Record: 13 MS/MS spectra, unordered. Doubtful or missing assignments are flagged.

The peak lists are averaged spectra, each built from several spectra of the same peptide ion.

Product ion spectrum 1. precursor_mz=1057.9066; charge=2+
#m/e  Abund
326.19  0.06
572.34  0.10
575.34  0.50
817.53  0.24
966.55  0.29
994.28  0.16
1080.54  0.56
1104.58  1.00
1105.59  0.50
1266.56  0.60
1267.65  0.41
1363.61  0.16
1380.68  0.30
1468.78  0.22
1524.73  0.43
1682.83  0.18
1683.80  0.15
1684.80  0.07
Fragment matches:
y11	1266.56
y9	1080.54
y5	575.34
y14	1524.73
y11 isotope	1267.65
y12	1380.68
y7-NH3	817.53
y16	1682.83
y12-NH3	1363.61
y16 isotope	1683.80
Leading candidate: GDMEGTGSNGEDMQMVDDAR [90%]
Molecular formula: C79H127N25O37S3

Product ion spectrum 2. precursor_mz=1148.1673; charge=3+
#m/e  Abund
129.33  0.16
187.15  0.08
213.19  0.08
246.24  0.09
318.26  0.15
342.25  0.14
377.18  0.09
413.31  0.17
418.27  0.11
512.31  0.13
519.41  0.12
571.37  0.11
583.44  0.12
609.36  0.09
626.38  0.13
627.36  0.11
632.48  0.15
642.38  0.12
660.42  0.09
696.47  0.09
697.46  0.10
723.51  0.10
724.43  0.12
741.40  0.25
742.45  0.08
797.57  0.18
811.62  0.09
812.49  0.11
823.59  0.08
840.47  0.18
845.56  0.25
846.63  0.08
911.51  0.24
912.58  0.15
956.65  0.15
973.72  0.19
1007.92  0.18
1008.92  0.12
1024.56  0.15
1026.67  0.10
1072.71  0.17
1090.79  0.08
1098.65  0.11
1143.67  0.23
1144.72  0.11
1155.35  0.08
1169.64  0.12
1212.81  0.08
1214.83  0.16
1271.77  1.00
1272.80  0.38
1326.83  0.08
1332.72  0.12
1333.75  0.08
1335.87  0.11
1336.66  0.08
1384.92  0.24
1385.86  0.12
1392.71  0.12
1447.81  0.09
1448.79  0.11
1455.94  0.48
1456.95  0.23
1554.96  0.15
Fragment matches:
y7	797.57
b3	318.26
y10	1169.64
b7-NH3 or y6-H2O	642.38
y11	1332.72
y12 2+	724.43
y9	1098.65
b6-NH3 or y5-H2O	571.37
y3	377.18
y6	660.42
y12	1447.81
y11 isotope	1333.75
y20 2+	1155.35
y19 2+	1090.79
Leading candidate: GLM(+15.99)VGNALMDDETDQ(+0.98)TGMVDYAWDHAVISDR [70%] or GLM(+15.99)VGN(+0.98)ALMDDETDQTGMVDYAWDHAVISDR [10%] or other [20%]
The site of the modification is ambiguous.

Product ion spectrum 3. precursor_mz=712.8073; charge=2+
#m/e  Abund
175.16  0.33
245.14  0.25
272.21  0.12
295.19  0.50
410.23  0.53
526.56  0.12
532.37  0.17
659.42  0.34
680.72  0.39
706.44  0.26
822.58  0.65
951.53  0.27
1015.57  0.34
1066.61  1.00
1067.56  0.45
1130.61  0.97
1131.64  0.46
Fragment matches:
y9	1130.61
b3	410.23
b2	295.19
y9 isotope	1131.64
y8	1015.57
y6-NH3	706.44
Leading candidate: FM(+15.99)DEYQSIM(+15.99)TK [60%] or other [40%]

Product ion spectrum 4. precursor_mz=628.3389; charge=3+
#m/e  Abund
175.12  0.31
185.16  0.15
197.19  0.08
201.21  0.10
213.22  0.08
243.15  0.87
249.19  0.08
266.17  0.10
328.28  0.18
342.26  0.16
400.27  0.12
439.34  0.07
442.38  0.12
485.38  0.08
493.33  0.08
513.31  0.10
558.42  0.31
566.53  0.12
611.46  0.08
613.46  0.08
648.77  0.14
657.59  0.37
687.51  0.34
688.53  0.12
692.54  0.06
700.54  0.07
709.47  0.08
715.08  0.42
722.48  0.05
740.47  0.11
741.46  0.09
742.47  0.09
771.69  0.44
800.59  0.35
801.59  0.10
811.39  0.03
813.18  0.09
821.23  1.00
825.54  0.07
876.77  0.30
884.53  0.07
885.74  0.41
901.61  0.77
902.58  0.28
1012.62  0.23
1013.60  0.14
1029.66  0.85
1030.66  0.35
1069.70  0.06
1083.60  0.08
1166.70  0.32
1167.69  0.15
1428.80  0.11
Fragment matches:
y14 2+	821.23
b2	243.15
y9	1029.66
y8	901.61
y13 2+	771.69
y12 2+	715.08
y15 2+	885.74
y11 2+	657.59
y7	800.59
y9 isotope	1030.66
y6	687.51
y10	1166.70
y1	175.12
y5	558.42
y8 isotope	902.58
y9-NH3	1012.62
y3-NH3	328.28
b3	342.26
y10 isotope	1167.69
y9-NH3 isotope	1013.60
y8-H2O 2+ or y4-NH3	442.38
y6 isotope	688.53
y12	1428.80
y7 isotope	801.59
b9	1083.60
y8-NH3	884.53
Leading candidate: IEVIDFHQTLEVNGIR [99%]
Molecular formula: C84H135N23O26

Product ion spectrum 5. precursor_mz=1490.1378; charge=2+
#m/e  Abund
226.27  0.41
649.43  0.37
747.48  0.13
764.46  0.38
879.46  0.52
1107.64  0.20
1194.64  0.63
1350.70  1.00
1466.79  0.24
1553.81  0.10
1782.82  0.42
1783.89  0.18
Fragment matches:
y14	1350.70
y12	1194.64
y9	879.46
y18	1782.82
y8	764.46
y7	649.43
y11	1107.64
y18 isotope	1783.89
y8-NH3	747.48
Leading candidate: GYESYC(+57.02)PQLVETSN(+0.98)GVSLDDDDGGATTK [90%]
Molecular formula: C123H187N31O53S

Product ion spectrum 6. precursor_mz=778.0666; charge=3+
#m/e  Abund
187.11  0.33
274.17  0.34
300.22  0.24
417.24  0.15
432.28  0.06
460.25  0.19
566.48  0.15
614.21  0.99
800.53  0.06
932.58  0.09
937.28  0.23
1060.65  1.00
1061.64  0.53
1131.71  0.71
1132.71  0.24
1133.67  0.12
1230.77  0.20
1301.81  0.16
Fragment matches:
y9	1060.65
y10	1131.71
y9 isotope	1061.64
b2	187.11
b3	300.22
y10 isotope	1132.71
y17 2+	937.28
y11	1230.77
b4	460.25
y12	1301.81
y10 2+	566.48
y7	800.53
a4	432.28
Leading candidate: GELC(+57.02)IISEEAVAPYERPALSK [90%]
Molecular formula: C102H166N26O34S

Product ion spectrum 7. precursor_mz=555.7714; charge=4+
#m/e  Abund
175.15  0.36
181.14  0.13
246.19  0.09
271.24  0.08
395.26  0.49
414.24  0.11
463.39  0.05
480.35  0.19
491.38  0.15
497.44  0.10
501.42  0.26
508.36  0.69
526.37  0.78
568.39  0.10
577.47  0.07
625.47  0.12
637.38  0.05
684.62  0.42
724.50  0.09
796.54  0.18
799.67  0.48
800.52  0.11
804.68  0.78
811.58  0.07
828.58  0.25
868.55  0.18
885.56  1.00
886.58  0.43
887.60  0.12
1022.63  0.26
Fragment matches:
y8	885.56
b5	526.37
b5-H2O	508.36
b4-H2O	395.26
y14 2+	799.67
y8 isotope	886.58
y12 2+	684.62
y1	175.15
y9	1022.63
y4	501.42
y7	828.58
y8-NH3	868.55
b7	724.50
y2-NH3	271.24
y7-NH3	811.58
Leading candidate: HSTSLPTETDEHGNVNNVIR [90%]
Molecular formula: C91H146N30O35

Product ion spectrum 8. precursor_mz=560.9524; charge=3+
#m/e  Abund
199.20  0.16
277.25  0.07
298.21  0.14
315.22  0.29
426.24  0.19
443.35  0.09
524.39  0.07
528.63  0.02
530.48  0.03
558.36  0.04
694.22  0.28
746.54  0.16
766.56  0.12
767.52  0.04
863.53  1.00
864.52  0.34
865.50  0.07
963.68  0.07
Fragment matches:
y7	863.53
y7 isotope	864.52
y5 2+	315.22
y11-H2O 2+	694.22
b10 3+ or y10 3+	426.24
y6	766.56
b2	277.25
y6 isotope	767.52
Leading candidate: IYQWQVPHHSVMR [90%]
Molecular formula: C77H113N23O18S

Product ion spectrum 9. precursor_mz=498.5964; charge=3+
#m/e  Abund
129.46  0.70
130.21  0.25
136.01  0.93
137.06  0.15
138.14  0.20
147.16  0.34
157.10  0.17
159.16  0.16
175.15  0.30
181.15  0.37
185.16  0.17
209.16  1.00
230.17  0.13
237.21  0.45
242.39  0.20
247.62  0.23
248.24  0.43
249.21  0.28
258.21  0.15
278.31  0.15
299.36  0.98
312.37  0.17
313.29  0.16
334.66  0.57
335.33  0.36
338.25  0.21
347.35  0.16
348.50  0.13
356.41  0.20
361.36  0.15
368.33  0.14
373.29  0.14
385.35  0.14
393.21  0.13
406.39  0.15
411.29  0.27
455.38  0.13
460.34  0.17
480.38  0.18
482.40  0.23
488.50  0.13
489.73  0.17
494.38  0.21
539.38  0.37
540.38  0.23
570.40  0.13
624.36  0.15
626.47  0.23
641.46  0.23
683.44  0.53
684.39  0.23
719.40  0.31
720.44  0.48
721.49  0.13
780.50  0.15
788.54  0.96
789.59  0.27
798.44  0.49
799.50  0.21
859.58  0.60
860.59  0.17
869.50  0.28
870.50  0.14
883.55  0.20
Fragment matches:
a2	209.16
Imm-Y	136.01
y7	683.44
y8	798.44
b2	237.21
y2	248.24
y5	539.38
y1	147.16
y9	869.50
y3	411.29
y1-NH3	130.21
y4	482.40
y6	626.47
y7 isotope	684.39
y8 isotope	799.50
b4-H2O	494.38
b7 2+	406.39
y9 isotope	870.50
Leading candidate: HVKFLADGSGAYTK [99%]
Molecular formula: C68H104N18O20

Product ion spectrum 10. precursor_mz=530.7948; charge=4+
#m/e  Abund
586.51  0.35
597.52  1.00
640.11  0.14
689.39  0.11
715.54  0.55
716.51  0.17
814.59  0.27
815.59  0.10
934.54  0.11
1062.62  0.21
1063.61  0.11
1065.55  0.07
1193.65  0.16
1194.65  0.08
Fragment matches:
b11 2+	597.52
y7	715.54
y6	586.51
y8	814.59
b10	1062.62
y7 isotope	716.51
b11	1193.65
b10 isotope	1063.61
y8 isotope	815.59
b11 isotope	1194.65
Leading candidate: KPAAHPPYAEMIVEAIAALK [90%]
Molecular formula: C98H158N24O26S

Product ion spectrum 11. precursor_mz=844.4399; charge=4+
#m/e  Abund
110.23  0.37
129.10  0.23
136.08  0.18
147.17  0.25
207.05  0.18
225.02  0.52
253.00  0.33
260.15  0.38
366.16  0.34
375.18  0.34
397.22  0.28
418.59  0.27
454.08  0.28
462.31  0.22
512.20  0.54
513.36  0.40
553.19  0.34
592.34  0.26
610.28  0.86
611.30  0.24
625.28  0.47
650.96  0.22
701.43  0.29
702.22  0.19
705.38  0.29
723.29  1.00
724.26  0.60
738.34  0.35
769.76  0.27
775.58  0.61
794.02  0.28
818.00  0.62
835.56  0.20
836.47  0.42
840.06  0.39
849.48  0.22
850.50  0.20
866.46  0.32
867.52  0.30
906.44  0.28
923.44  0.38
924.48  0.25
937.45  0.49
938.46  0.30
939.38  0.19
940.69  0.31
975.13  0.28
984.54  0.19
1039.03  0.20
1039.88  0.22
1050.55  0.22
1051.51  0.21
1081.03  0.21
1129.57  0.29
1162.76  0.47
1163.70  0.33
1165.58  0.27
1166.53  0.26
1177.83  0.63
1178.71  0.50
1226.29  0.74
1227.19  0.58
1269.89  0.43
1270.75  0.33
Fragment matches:
b8	723.29
b7	610.28
y20 2+	1177.83
y21 3+	818.00
b22 3+	775.58
b8 isotope	724.26
y4	512.20
b2	225.02
b22 2+	1162.76
y5	625.28
y22 2+	1269.89
b9	836.47
precursor-H2O 4+	840.06
b10	923.44
y2	260.15
y6	738.34
y3	375.18
b6	553.19
b18 2+	940.69
y8	938.46
y19 2+	1129.57
b8-H2O or y12 2+	705.38
b5	454.08
b4	397.22
b9 2+	418.59
y10	1166.53
b10 isotope	924.48
y1	147.17
b7 isotope	611.30
y1-H2O	129.10
b10 2+	462.31
y7-H2O	849.48
y9	1051.51
y18 2+	1081.03
y8 isotope	939.38
b2-H2O	207.05
Imm-Y	136.08
Leading candidate: HSTAGVGLISPPPHHDIYSIEDLAQ(+0.98)LIHDLK [99%]
Molecular formula: C152H236N40O47

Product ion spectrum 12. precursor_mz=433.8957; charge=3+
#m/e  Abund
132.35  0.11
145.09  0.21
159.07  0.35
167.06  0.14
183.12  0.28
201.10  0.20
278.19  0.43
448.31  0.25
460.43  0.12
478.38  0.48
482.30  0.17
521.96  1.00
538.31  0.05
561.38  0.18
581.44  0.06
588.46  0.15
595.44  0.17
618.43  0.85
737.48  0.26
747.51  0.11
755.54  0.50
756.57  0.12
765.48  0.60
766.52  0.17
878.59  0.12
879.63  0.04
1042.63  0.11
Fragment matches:
y10 2+	521.96
y6	618.43
y7	755.54
y9 2+	478.38
y2	278.19
y4	448.31
b2	145.09
y5	561.38
y7 isotope	756.57
y10	1042.63
Leading candidate: GSISAEHGLGLMK [99%]
Molecular formula: C55H94N16O18S

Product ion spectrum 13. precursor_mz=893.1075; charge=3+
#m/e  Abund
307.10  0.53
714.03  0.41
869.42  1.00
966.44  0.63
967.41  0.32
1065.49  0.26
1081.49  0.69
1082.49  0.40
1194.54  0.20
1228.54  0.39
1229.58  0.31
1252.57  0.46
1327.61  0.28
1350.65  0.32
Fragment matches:
b7	869.42
b9	1081.49
y8 or b8	966.44
y2	307.10
b12 2+	714.03
b9 isotope	1082.49
b10	1228.54
y12	1350.65
b10 isotope	1229.58
b11	1327.61
y9	1065.49
y10	1194.54
Leading candidate: HERPSYVPDFVVGEVLENFGVC(+57.02)K [90%]
Molecular formula: C121H181N31O36S

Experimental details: This one is from Zea mays. Fragmentation was done with HCD. The fragment scans are low resolution (about ±0.5 m/z).